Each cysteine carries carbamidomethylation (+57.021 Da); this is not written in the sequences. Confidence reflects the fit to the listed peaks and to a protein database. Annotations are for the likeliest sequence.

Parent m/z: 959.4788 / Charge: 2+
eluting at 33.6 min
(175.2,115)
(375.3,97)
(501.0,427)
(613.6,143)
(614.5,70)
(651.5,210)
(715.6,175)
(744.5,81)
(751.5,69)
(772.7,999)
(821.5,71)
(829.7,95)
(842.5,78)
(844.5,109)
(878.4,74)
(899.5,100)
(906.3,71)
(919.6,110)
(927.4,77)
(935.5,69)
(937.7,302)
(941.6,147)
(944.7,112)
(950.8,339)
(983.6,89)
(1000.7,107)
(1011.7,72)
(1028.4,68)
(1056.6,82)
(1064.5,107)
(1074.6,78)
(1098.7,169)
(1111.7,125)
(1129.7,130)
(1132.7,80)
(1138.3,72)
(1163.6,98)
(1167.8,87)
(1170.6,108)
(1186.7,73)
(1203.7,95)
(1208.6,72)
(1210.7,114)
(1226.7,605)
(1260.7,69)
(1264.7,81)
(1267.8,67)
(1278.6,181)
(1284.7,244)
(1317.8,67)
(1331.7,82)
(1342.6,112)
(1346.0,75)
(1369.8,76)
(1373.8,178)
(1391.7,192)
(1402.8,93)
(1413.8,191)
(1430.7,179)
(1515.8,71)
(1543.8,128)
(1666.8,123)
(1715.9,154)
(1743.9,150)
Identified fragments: 175.2 [y1 +R], 715.6 [y7], 844.5 [y8 +E], 1000.7 [y9 +R], 501.0 [y9^2], 651.5 [y11^2 +WD], 1543.8 [y13 +IE], 772.7 [y13^2], 1074.6 [b9], 1203.7 [b10 +E], 1331.7 [b12 +AG], 1743.9 [b16], 983.6 [y9-NH3], 1098.7 [y10-NH3], 1284.7 [y11-NH3], 1413.8 [y12-NH3], 1056.6 [b9-H2O], 1515.8 [a14], 1715.9 [a16], 375.3 [y3 or b4], 1430.7 [b13 or y12], 950.8 [p-H2O^2]
Ranked matches:
  MGADIEWDREAGVITVR | near certain
Modified residues: none
Elemental formula: C82H132N24O27S
Calculated monoisotopic mass: 1916.9414 Da
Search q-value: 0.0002

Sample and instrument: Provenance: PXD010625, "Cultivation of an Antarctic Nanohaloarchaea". The sample: run type: fraction series; organism: Candidatus Nanohaloarchaeum antarcticus with Halorubrum lacusprofundi (enrichment co-culture); material: cells (whole cell protein extract); extract: SDS-PAGE gel slice, in-gel trypsin digest; fraction: gel slice 52-95 kDa. The peptides result from digestion with trypsin. The instrument was Orbitrap Fusion Lumos. Fragment m/z values are accurate only to about 0.5.